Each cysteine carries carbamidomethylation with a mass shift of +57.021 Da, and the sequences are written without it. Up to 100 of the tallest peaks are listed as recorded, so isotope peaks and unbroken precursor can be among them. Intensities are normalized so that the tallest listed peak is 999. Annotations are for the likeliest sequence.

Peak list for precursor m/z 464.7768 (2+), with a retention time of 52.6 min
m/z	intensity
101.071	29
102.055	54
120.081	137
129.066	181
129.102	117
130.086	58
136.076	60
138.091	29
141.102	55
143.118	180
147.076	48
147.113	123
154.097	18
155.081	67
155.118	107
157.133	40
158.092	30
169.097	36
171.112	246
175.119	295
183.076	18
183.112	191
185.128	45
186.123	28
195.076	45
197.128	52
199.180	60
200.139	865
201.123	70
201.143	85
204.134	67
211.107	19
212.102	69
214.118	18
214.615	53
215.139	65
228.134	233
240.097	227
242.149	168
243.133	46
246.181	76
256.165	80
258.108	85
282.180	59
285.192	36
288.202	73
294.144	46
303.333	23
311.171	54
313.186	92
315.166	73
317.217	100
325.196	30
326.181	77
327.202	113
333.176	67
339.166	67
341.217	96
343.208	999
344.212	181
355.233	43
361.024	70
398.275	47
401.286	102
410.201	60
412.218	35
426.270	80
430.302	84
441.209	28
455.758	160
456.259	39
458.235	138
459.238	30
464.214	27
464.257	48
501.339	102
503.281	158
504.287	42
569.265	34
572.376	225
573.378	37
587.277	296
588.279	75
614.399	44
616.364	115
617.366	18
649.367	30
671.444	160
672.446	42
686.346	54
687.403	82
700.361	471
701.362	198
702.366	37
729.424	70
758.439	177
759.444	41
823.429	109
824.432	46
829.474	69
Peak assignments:
147.113,y1
204.134,y2
333.176,y3
503.281,y5
616.364,y6
687.403,y7
758.439,y8
829.474,y9
171.112,b2
242.149,b3
313.186,b4
426.270,b5
129.102,y1-H2O
130.086,y1-NH3
186.123,y2-H2O
315.166,y3-H2O
143.118,a2
285.192,a4
398.275,a5
102.055,imm E
504.287,y5 iso1
617.366,y6 iso1
759.444,y8 iso1
Best match: VAAAIGLEGK
Conf.: very strong
Chemical formula: C41H73N11O13
Theoretical neutral mass: 927.5389 Da
Explained intensity: 20%
Further peaks fit a co-eluting peptide: NLLEDPAR, 2+, precursor 464.25. Ions: y1 175.119, b2 228.134, b3 341.217, y3 343.208, y4 458.235, y5 587.277, y6 700.361

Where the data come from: Digestion of the proteins employed trypsin. Data acquired on Q Exactive HF.